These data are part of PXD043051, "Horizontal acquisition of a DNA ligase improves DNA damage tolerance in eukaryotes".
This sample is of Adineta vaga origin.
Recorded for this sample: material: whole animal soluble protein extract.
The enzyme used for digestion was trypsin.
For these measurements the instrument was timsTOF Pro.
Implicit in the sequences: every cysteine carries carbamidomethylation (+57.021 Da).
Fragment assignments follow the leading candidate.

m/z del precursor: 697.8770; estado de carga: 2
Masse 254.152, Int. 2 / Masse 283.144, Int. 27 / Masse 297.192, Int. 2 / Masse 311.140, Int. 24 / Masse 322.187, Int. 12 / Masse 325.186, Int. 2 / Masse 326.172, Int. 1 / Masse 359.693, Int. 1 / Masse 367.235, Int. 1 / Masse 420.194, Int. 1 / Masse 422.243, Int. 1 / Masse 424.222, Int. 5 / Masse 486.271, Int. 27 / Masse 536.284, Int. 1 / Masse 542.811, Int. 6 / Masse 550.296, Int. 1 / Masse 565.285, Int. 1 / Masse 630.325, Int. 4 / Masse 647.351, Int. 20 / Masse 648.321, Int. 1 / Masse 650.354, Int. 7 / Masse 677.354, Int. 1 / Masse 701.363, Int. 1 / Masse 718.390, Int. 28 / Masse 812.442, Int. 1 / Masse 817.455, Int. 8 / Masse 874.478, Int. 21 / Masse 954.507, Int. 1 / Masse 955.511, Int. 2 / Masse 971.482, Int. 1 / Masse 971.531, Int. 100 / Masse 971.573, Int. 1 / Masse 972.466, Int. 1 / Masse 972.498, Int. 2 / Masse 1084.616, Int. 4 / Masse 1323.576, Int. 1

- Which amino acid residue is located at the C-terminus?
  It is arginine (R).

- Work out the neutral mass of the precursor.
  The value is 1393.739 Da, the product of (m/z − 1.00728) and 2.

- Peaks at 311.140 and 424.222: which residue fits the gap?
  The gap is 113.082, which matches leucine or isoleucine (L/I), residue mass 113.084.

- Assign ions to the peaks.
  254.15: PGV internal, 283.14: a2, 311.14: b2, 322.19: y2, 325.19: PGVA internal, 326.17: PLD internal, 359.69: y6++, 367.24: IPGV internal, 420.19: y3-NH3, 422.24: PGVAP internal, 424.22: b3, 486.27: y9++, 542.81: y10++, 550.30: y4, 630.33: y5-NH3, 647.35: y5, 701.36: y6-NH3, 718.39: y6, 817.46: y7, 874.48: y8, 954.51: y9-NH3, 971.53: y9, 1084.62: y10

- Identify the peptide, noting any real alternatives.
  FYIPGVAPLDFR (confidence 99%)